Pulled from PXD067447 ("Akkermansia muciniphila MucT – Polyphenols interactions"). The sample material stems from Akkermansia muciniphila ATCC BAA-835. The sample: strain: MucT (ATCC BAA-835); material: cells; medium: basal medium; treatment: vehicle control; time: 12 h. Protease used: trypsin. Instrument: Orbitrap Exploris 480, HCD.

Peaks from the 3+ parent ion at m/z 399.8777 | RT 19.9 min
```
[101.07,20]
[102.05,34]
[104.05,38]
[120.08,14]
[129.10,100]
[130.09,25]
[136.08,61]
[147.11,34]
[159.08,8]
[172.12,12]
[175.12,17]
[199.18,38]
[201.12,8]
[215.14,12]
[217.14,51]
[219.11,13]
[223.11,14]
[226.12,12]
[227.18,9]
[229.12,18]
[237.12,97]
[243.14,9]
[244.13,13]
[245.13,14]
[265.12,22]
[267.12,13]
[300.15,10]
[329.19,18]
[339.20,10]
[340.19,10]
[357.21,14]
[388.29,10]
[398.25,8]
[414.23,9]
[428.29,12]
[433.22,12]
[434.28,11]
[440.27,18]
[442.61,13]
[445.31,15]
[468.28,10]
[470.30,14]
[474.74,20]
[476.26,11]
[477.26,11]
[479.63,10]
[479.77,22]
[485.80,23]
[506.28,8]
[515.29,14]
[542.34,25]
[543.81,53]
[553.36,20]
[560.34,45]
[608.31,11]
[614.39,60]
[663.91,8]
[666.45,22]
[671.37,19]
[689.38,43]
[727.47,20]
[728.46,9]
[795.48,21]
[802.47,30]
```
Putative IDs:
1) TYMLEN[Deamidated]GKLK, probability 0.99
Calculated monoisotopic mass: 1196.6111 Da
Precursor mass error: +0.1 ppm
Explained intensity: 42%
Bonds covered: 7 of 9
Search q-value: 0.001
Organism: Akkermansia muciniphila
Order not shown by the fragments: T1-Y2, K8-L9
Fragment assignments: 147.11 [y1]; 388.29 [y3]; 445.31 [y4]; 560.34 [y5]; 689.38 [y6]; 802.47 [y7]; 265.12 [b2]; 129.10 [y1-H2O]; 130.09 [y1-NH3]; 428.29 [y4-NH3]; 671.37 [y6-H2O]; 237.12 [a2]; 414.23 [int. N[Deamidated]GKL]; 102.05 [Imm-E]; 104.05 [Imm-M]; 136.08 [Imm-Y]